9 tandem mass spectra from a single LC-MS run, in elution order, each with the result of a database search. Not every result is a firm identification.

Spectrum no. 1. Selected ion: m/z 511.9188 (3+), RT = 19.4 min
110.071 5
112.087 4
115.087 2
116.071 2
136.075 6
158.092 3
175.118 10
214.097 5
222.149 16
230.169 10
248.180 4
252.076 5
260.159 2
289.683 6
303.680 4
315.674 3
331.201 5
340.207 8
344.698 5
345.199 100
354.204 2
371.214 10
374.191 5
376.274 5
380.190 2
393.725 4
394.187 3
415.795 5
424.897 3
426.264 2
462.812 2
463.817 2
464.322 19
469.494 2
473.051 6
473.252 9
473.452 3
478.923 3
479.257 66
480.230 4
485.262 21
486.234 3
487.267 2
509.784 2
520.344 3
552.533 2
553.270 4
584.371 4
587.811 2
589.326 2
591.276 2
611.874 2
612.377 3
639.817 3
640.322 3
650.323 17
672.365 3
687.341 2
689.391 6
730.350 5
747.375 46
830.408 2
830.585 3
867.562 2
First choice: [TMT6plex]-GRYT[Phospho]PPYQSR
ID confidence: 99%
Competing matches: none in contention
Annotated peaks:
110.071 5 ?
112.087 4 immonium R-17
115.087 2 ?
116.071 2 ?
136.075 6 immonium Y
158.092 3 y1-17
175.118 10 y1
214.097 5 ?
222.149 16 b2^2
230.169 10 intact tag
248.180 4 ?
252.076 5 ?
260.159 2 ?
289.683 6 ?
303.680 4 b3^2
315.674 3 ?
331.201 5 ?
340.207 8 ?
344.698 5 ?
345.199 100 b4-98^2
354.204 2 ?
371.214 10 ?
374.191 5 y6^2
376.274 5 ?
380.190 2 ?
393.725 4 b5-98^2
394.187 3 b4^2
415.795 5 ?
424.897 3 ?
426.264 2 b2-17
462.812 2 ?
463.817 2 ?
464.322 19 ?
469.494 2 ?
473.051 6 ?
473.252 9 ?
473.452 3 ?
478.923 3 ?
479.257 66 precursor-98^3
480.230 4 ?
485.262 21 ?
486.234 3 PPYQ internal
487.267 2 ?
509.784 2 ?
520.344 3 ?
552.533 2 ?
553.270 4 y4
584.371 4 ?
587.811 2 b8-98^2
589.326 2 b3-17
591.276 2 ?
611.874 2 ?
612.377 3 ?
639.817 3 ?
640.322 3 ?
650.323 17 y5
672.365 3 ?
687.341 2 ?
689.391 6 b4-98
730.350 5 y6-17
747.375 46 y6
830.408 2 y7-98
830.585 3 ?
867.562 2 ?

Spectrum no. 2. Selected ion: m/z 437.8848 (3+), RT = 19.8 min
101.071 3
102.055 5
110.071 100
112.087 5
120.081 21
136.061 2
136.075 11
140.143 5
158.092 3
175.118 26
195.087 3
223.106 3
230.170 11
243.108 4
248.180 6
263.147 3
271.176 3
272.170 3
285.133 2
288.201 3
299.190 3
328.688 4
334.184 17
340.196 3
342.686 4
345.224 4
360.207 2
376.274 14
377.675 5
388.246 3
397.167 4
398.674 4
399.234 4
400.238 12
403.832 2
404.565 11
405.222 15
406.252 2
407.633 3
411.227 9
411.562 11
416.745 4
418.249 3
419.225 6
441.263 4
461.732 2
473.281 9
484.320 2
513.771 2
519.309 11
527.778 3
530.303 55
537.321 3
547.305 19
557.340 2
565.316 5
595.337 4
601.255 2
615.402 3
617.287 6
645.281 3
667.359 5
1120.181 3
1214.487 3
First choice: [TMT6plex]-S[Phospho]TFHGGQLR
ID confidence: 95%
Competing matches: none in contention
Annotated peaks:
101.071 3 immonium Q
102.055 5 ?
110.071 100 immonium H
112.087 5 immonium R-17
120.081 21 immonium F
136.061 2 ?
136.075 11 ?
140.143 5 ?
158.092 3 y1-17
175.118 26 y1
195.087 3 HG internal
223.106 3 ?
230.170 11 intact tag
243.108 4 GGQ internal
248.180 6 ?
263.147 3 ?
271.176 3 y2-17
272.170 3 ?
285.133 2 FH internal
288.201 3 y2
299.190 3 ?
328.688 4 ?
334.184 17 y6^2
340.196 3 ?
342.686 4 b4-98^2
345.224 4 ?
360.207 2 ?
376.274 14 ?
377.675 5 ?
388.246 3 ?
397.167 4 b1
398.674 4 ?
399.234 4 y3-17
400.238 12 b2-98
403.832 2 ?
404.565 11 ?
405.222 15 precursor-98^3
406.252 2 ?
407.633 3 ?
411.227 9 ?
411.562 11 ?
416.745 4 ?
418.249 3 ?
419.225 6 ?
441.263 4 ?
461.732 2 ?
473.281 9 y4
484.320 2 ?
513.771 2 ?
519.309 11 ?
527.778 3 ?
530.303 55 y5
537.321 3 ?
547.305 19 b3-98
557.340 2 ?
565.316 5 ?
595.337 4 ?
601.255 2 ?
615.402 3 ?
617.287 6 a3
645.281 3 b3
667.359 5 y6
1120.181 3 ?
1214.487 3 ?

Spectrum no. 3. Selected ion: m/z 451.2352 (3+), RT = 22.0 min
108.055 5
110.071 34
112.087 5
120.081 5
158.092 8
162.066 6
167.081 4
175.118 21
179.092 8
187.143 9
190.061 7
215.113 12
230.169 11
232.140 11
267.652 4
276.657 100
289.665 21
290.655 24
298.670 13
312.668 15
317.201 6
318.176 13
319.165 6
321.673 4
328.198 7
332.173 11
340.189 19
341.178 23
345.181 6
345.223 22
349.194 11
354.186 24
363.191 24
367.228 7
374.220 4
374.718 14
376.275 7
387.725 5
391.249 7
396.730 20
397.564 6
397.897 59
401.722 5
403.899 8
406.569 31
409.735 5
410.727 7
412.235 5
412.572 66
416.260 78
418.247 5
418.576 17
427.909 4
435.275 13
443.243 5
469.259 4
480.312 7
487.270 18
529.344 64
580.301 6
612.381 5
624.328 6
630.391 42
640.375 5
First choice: [TMT6plex]-STS[Phospho]HTLALGR
ID confidence: 95%
Competing matches: none in contention
Annotated peaks:
108.055 5 ?
110.071 34 immonium H
112.087 5 immonium R-17
120.081 5 ?
158.092 8 y1-17
162.066 6 ?
167.081 4 ?
175.118 21 y1
179.092 8 ?
187.143 9 ?
190.061 7 ?
215.113 12 y2-17
230.169 11 intact tag
232.140 11 y2
267.652 4 ?
276.657 100 ?
289.665 21 ?
290.655 24 ?
298.670 13 ?
312.668 15 b4-98^2
317.201 6 b1
318.176 13 ?
319.165 6 ?
321.673 4 ?
328.198 7 y3-17
332.173 11 ?
340.189 19 ?
341.178 23 ?
345.181 6 ?
345.223 22 y3
349.194 11 ?
354.186 24 ?
363.191 24 b5-98^2
367.228 7 ?
374.220 4 ?
374.718 14 ?
376.275 7 ?
387.725 5 ?
391.249 7 ?
396.730 20 ?
397.564 6 ?
397.897 59 ?
401.722 5 ?
403.899 8 ?
406.569 31 ?
409.735 5 ?
410.727 7 ?
412.235 5 ?
412.572 66 ?
416.260 78 y4
418.247 5 b2
418.576 17 precursor-98^3
427.909 4 ?
435.275 13 ?
443.243 5 ?
469.259 4 y9-98^2
480.312 7 ?
487.270 18 b3-98
529.344 64 y5
580.301 6 ?
612.381 5 y6-18
624.328 6 b4-98
630.391 42 y6
640.375 5 ?

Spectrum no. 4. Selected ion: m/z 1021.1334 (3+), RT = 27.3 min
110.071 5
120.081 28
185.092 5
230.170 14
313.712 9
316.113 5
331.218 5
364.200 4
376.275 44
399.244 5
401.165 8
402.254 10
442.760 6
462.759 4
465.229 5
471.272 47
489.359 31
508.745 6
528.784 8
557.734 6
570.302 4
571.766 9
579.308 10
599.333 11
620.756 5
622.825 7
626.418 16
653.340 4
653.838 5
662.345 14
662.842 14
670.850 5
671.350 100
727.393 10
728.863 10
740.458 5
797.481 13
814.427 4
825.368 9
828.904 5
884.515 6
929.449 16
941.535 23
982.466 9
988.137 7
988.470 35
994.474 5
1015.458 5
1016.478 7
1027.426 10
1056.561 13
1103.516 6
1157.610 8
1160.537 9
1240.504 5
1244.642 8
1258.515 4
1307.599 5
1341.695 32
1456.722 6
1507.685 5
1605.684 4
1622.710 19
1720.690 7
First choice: [TMT6plex]-TAS[Phospho]QQSDSSGFAEDPSTDGSGNHLK[TMT6plex]
ID confidence: 98%
Competing matches: none in contention
Annotated peaks:
110.071 5 immonium H
120.081 28 immonium F
185.092 5 PS internal
230.170 14 intact tag
313.712 9 y3^2
316.113 5 AED internal
331.218 5 b1
364.200 4 ?
376.275 44 y1
399.244 5 y5^2
401.165 8 DPST internal
402.254 10 b2
442.760 6 y6^2
462.759 4 y7-17^2
465.229 5 ?
471.272 47 y7^2
489.359 31 y2
508.745 6 ?
528.784 8 y8^2
557.734 6 ?
570.302 4 y9-18^2
571.766 9 ?
579.308 10 y9^2
599.333 11 b4-98
620.756 5 ?
622.825 7 y10^2
626.418 16 y3
653.340 4 ?
653.838 5 ?
662.345 14 y11-18^2
662.842 14 y11-17^2
670.850 5 ?
671.350 100 y11^2
727.393 10 b5-98
728.863 10 y12^2
740.458 5 y4
797.481 13 y5
814.427 4 b6-98
825.368 9 b5
828.904 5 y14^2
884.515 6 y6
929.449 16 b7-98
941.535 23 y7
982.466 9 ?
988.137 7 ?
988.470 35 precursor-98^3
994.474 5 ?
1015.458 5 precursor-17^3
1016.478 7 b8-98
1027.426 10 b7
1056.561 13 y8
1103.516 6 b9-98
1157.610 8 y9
1160.537 9 b10-98
1240.504 5 b10-18
1244.642 8 y10
1258.515 4 b10
1307.599 5 b11-98
1341.695 32 y11
1456.722 6 y12
1507.685 5 b13-98
1605.684 4 ?
1622.710 19 b14-98
1720.690 7 b14

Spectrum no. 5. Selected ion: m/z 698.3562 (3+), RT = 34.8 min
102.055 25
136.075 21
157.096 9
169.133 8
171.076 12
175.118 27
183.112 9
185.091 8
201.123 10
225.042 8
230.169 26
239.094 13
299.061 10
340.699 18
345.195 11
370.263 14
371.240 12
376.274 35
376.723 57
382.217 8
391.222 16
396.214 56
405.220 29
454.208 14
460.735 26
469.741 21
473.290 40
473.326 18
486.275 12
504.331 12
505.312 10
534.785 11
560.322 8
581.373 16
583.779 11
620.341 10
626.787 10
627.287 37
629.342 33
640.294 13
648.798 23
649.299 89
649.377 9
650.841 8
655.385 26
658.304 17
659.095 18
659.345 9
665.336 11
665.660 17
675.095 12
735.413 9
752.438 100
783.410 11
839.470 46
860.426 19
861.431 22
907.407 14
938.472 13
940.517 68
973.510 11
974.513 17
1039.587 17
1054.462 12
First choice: [TMT6plex]-GSVSS[Phospho]PTEVTSPPNVGLR
ID confidence: 95%
Competing matches: none in contention
Annotated peaks:
102.055 25 immonium E
136.075 21 ?
157.096 9 ?
169.133 8 ?
171.076 12 ?
175.118 27 y1
183.112 9 ?
185.091 8 ?
201.123 10 ?
225.042 8 ?
230.169 26 intact tag
239.094 13 ?
299.061 10 ?
340.699 18 ?
345.195 11 ?
370.263 14 ?
371.240 12 ?
376.274 35 ?
376.723 57 y7^2
382.217 8 ?
391.222 16 ?
396.214 56 ?
405.220 29 ?
454.208 14 ?
460.735 26 ?
469.741 21 ?
473.290 40 b3
473.326 18 ?
486.275 12 ?
504.331 12 ?
505.312 10 ?
534.785 11 ?
560.322 8 b4
581.373 16 ?
583.779 11 ?
620.341 10 ?
626.787 10 ?
627.287 37 ?
629.342 33 b5-98
640.294 13 ?
648.798 23 ?
649.299 89 ?
649.377 9 ?
650.841 8 ?
655.385 26 y6
658.304 17 ?
659.095 18 ?
659.345 9 ?
665.336 11 ?
665.660 17 ?
675.095 12 ?
735.413 9 y7-17
752.438 100 y7
783.410 11 ?
839.470 46 y8
860.426 19 ?
861.431 22 ?
907.407 14 b7-18
938.472 13 ?
940.517 68 y9
973.510 11 ?
974.513 17 ?
1039.587 17 y10
1054.462 12 b8

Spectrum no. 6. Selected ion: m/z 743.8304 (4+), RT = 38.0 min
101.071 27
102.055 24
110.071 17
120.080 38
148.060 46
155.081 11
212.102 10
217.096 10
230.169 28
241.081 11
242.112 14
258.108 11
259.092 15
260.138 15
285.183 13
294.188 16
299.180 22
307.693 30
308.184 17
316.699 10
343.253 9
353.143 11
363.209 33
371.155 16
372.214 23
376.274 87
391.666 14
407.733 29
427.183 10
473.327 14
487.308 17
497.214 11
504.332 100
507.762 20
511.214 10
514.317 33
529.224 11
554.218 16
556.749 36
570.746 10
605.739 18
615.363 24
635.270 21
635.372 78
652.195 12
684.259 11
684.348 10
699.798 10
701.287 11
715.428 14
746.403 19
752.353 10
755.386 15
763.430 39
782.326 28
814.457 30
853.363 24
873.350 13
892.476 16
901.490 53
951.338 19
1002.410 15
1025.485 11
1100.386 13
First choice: [TMT6plex]-IGNTQASPGSEASSQEVSDVFHS[Phospho]AEE
ID confidence: 90%
Competing matches: none in contention
Annotated peaks:
101.071 27 immonium Q
102.055 24 immonium E
110.071 17 immonium H
120.080 38 immonium F
148.060 46 y1
155.081 11 ?
212.102 10 ?
217.096 10 ?
230.169 28 intact tag
241.081 11 ?
242.112 14 SPG internal
258.108 11 ?
259.092 15 y2-18
260.138 15 ?
285.183 13 ?
294.188 16 ?
299.180 22 ?
307.693 30 ?
308.184 17 ?
316.699 10 ?
343.253 9 b1
353.143 11 ?
363.209 33 ?
371.155 16 PGSE internal
372.214 23 ?
376.274 87 ?
391.666 14 ?
407.733 29 ?
427.183 10 ?
473.327 14 ?
487.308 17 ?
497.214 11 ?
504.332 100 ?
507.762 20 ?
511.214 10 ?
514.317 33 b3
529.224 11 PGSEAS internal
554.218 16 y5-98
556.749 36 ?
570.746 10 ?
605.739 18 ?
615.363 24 b4
635.270 21 ?
635.372 78 ?
652.195 12 y5
684.259 11 ?
684.348 10 ?
699.798 10 ?
701.287 11 y6-98
715.428 14 ?
746.403 19 ?
752.353 10 ?
755.386 15 ?
763.430 39 ?
782.326 28 ?
814.457 30 b6
853.363 24 ?
873.350 13 ?
892.476 16 ?
901.490 53 b7
951.338 19 ?
1002.410 15 y9-98
1025.485 11 ?
1100.386 13 y9

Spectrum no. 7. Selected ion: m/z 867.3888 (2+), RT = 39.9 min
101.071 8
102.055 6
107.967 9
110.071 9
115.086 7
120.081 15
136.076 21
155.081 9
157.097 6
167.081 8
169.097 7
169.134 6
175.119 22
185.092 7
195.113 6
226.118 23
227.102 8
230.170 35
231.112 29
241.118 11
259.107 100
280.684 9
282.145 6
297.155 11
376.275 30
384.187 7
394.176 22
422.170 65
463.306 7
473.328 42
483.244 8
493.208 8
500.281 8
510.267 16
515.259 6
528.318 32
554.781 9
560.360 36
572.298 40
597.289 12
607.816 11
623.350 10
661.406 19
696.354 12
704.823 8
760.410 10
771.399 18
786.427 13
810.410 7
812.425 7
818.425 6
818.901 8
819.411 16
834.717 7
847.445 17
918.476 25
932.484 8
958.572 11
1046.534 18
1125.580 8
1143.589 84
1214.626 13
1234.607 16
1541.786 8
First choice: [Acetyl]-S[Phospho]FYAPQASHISFTR
ID confidence: 99%
Competing matches: none in contention
Annotated peaks:
101.071 8 immonium Q
102.055 6 ?
107.967 9 ?
110.071 9 immonium H
115.086 7 ?
120.081 15 immonium F
136.076 21 immonium Y
155.081 9 ?
157.097 6 ?
167.081 8 ?
169.097 7 AP internal
169.134 6 ?
175.119 22 y1
185.092 7 ?
195.113 6 ?
226.118 23 PQ internal
227.102 8 ?
230.170 35 ?
231.112 29 ?
241.118 11 ?
259.107 100 b2-98
280.684 9 ?
282.145 6 ?
297.155 11 APQ internal
376.275 30 ?
384.187 7 PQAS internal
394.176 22 ?
422.170 65 b3-98
463.306 7 ?
473.328 42 ?
483.244 8 ?
493.208 8 b4-98
500.281 8 ?
510.267 16 y4
515.259 6 y9-17^2
528.318 32 ?
554.781 9 ?
560.360 36 ?
572.298 40 y10^2
597.289 12 ?
607.816 11 y11^2
623.350 10 y5
661.406 19 ?
696.354 12 ?
704.823 8 ?
760.410 10 y6
771.399 18 ?
786.427 13 ?
810.410 7 ?
812.425 7 ?
818.425 6 ?
818.901 8 ?
819.411 16 ?
834.717 7 ?
847.445 17 y7
918.476 25 y8
932.484 8 ?
958.572 11 ?
1046.534 18 y9
1125.580 8 y10-18
1143.589 84 y10
1214.626 13 y11
1234.607 16 ?
1541.786 8 ?

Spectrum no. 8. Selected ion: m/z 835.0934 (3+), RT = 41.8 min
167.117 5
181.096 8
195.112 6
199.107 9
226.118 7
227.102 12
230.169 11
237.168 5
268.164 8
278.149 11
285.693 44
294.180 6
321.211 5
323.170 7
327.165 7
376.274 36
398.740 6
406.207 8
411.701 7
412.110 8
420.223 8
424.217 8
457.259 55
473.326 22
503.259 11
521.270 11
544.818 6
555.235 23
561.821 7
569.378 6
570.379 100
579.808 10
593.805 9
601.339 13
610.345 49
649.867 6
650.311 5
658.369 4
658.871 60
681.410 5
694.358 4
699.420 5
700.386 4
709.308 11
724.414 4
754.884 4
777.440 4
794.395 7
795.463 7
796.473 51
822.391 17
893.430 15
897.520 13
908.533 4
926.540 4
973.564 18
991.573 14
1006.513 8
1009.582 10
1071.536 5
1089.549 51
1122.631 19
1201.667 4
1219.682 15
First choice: [TMT6plex]-GST[Phospho]PGLALT[Phospho]PPPQTPEPPK[TMT6plex]
ID confidence: 70%
Competing matches: [TMT6plex]-GS[Phospho]TPGLALT[Phospho]PPPQTPEPPK[TMT6plex], probability 30%
Annotated peaks, assuming the first:
167.117 5 PP-28 internal
181.096 8 TP-18 internal
195.112 6 PP internal
199.107 9 TP internal
226.118 7 PQ internal
227.102 12 PE internal
230.169 11 intact tag
237.168 5 y2^2
268.164 8 PGL internal
278.149 11 ?
285.693 44 y3^2
294.180 6 ?
321.211 5 ?
323.170 7 PPQ internal
327.165 7 PQT internal
376.274 36 y1
398.740 6 y5^2
406.207 8 ?
411.701 7 ?
412.110 8 ?
420.223 8 PPPQ internal
424.217 8 PPQT internal
457.259 55 b3-98
473.326 22 y2
503.259 11 ?
521.270 11 PPPQT internal
544.818 6 ?
555.235 23 b3
561.821 7 y8^2
569.378 6 ?
570.379 100 y3
579.808 10 ?
593.805 9 ?
601.339 13 y9-18^2
610.345 49 y9^2
649.867 6 y10-18^2
650.311 5 PPQTPE internal
658.369 4 ?
658.871 60 y10^2
681.410 5 y4-18
694.358 4 ?
699.420 5 y4
700.386 4 y11-98^2
709.308 11 b5
724.414 4 b6-98
754.884 4 ?
777.440 4 ?
794.395 7 a6
795.463 7 ?
796.473 51 y5
822.391 17 b6
893.430 15 b7
897.520 13 y6
908.533 4 b8-98
926.540 4 ?
973.564 18 ?
991.573 14 ?
1006.513 8 b8
1009.582 10 ?
1071.536 5 ?
1089.549 51 b9-98
1122.631 19 y8
1201.667 4 y9-18
1219.682 15 y9

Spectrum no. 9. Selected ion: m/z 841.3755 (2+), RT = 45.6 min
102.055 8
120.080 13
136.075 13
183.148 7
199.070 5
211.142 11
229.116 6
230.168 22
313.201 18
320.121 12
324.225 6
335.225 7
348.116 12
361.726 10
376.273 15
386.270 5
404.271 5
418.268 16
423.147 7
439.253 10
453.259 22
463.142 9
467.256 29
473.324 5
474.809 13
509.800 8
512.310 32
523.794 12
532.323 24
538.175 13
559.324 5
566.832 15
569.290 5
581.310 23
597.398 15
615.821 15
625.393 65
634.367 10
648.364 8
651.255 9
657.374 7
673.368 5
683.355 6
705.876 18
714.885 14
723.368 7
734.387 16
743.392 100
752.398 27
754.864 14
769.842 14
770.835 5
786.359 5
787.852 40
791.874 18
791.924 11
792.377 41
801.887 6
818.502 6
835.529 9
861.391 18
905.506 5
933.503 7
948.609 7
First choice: [TMT6plex]-RGS[Phospho]LPLLDS[Phospho]YDG
ID confidence: 99%
Competing matches: none in contention
Annotated peaks:
102.055 8 ?
120.080 13 ?
136.075 13 immonium Y
183.148 7 ?
199.070 5 ?
211.142 11 ?
229.116 6 ?
230.168 22 intact tag
313.201 18 ?
320.121 12 ?
324.225 6 LPL internal
335.225 7 ?
348.116 12 ?
361.726 10 ?
376.273 15 ?
386.270 5 b1
404.271 5 ?
418.268 16 b6-98^2
423.147 7 y4-98
439.253 10 PLLD internal
453.259 22 ?
463.142 9 ?
467.256 29 b6^2
473.324 5 ?
474.809 13 b7-98^2
509.800 8 ?
512.310 32 b3-98
523.794 12 b7^2
532.323 24 b8-98^2
538.175 13 y5-98
559.324 5 ?
566.832 15 ?
569.290 5 ?
581.310 23 b8^2
597.398 15 ?
615.821 15 b9-98^2
625.393 65 b4-98
634.367 10 ?
648.364 8 ?
651.255 9 y6-98
657.374 7 ?
673.368 5 ?
683.355 6 ?
705.876 18 ?
714.885 14 ?
723.368 7 b4
734.387 16 ?
743.392 100 ?
752.398 27 ?
754.864 14 b11-98^2
769.842 14 ?
770.835 5 ?
786.359 5 ?
787.852 40 ?
791.874 18 ?
791.924 11 ?
792.377 41 precursor-98^2
801.887 6 ?
818.502 6 ?
835.529 9 b6-98
861.391 18 y8-98
905.506 5 a6
933.503 7 b6
948.609 7 b7-98

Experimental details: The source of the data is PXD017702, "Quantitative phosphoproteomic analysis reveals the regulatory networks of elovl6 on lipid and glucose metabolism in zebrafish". The analysed material came from Danio rerio. The enzyme used for digestion was trypsin. Peptides were fragmented with HCD and the spectra were recorded on Q Exactive Plus.